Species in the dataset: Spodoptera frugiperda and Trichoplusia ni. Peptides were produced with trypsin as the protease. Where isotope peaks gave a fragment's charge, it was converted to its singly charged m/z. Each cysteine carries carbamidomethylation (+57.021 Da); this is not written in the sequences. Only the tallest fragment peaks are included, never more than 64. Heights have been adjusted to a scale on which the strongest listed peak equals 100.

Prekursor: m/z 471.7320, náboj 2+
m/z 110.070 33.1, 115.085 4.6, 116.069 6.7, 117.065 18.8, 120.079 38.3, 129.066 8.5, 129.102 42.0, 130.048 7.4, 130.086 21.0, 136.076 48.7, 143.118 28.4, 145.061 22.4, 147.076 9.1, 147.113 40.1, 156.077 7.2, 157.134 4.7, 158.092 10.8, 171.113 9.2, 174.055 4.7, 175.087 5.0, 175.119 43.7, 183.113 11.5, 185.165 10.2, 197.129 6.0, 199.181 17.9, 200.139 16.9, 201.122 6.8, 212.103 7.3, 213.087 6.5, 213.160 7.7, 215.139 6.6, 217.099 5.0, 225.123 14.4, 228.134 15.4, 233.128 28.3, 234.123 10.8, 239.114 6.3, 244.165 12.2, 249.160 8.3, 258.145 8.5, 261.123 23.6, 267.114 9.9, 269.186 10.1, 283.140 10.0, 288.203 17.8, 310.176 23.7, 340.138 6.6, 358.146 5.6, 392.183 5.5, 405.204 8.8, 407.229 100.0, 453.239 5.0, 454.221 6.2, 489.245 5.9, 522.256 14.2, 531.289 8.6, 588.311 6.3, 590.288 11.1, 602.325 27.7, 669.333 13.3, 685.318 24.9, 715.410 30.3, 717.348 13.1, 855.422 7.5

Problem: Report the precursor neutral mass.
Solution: 941.449 Da [(m/z − 1.00728) × 2].

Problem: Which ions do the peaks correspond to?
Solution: 117.065 a2+, 129.102 y1-H2O+, 130.086 y1-NH3+, 136.076 Y immonium, 145.061 b2+, 147.113 y1+, 258.145 b3+, 310.176 y2+, 392.183 LYD internal, 407.229 y3+, 522.256 y4+, 685.318 y5+, 855.422 y7+

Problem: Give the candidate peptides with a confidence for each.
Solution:
1. SGLYDPYK 99%

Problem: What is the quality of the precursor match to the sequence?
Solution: Using the theoretical m/z of 471.7320, one obtains an error of 0.0 ppm.